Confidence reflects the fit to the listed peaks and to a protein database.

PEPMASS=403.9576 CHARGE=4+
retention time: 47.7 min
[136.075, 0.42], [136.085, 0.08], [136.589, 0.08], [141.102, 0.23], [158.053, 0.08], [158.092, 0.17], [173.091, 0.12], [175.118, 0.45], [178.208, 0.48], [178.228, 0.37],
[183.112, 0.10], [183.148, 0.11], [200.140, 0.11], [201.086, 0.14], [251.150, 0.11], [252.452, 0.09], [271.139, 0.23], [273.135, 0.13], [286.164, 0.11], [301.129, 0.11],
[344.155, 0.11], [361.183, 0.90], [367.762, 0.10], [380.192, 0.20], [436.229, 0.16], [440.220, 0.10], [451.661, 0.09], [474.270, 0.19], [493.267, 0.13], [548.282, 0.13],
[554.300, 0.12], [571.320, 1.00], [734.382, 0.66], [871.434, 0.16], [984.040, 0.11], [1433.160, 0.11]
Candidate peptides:
* GK[GG]AEELHYPLGER	99%
Calculated mass: 1611.8005 Da
Precursor mass error: +0.5 ppm
Matched intensity: 69%
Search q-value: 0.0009
Observed mass: 1611.801 Da
Termini: one end was not made by the enzyme
Order taken from the database: G1-L6, G11-E12
Fragment assignments:
175.118: y1
361.183: y3
474.270: y4
571.320: y5
286.164: y5^2+
734.382: y6
871.434: y7
436.229: y7^2+
440.220: b7^2+
158.092: y1-NH3
344.155: y3-NH3
554.300: y5-NH3
548.282: y9-H2O^2+
173.091: internal AE-CO
201.086: internal AE
251.150: internal LH
273.135: internal HY-CO
301.129: internal HY
380.192: internal ELH
136.075: Y immonium

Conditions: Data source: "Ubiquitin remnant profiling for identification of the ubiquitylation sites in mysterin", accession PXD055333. The biological material was derived from Homo sapiens. The sample: strain: HEK293T; material: cells; genotype: mysterin RING finger mutant (H4014N) overexpression; extract: K-ε-GG ubiquitin remnant peptide enrichment. Digestion protease: trypsin. Instrument used: Orbitrap Fusion Lumos. Fragmentation used: HCD.